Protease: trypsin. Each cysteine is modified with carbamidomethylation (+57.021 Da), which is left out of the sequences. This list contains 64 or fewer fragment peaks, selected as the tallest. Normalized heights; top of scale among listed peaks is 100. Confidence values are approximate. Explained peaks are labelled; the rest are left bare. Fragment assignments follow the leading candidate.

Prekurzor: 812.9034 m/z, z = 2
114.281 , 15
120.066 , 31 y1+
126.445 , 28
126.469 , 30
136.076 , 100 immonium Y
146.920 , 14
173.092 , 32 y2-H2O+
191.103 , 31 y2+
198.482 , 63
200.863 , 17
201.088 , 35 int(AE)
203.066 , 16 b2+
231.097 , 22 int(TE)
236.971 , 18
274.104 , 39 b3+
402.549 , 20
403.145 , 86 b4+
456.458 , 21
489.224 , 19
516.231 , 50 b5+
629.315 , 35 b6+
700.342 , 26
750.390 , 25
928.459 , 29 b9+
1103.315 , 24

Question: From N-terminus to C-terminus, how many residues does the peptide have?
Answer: Its length is 15 residues.

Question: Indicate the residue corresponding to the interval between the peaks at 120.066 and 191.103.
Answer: A gap of 71.037 fits alanine (A), residue mass 71.037.

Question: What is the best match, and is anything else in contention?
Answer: {"SDAEILADITEYLAT": 0.99}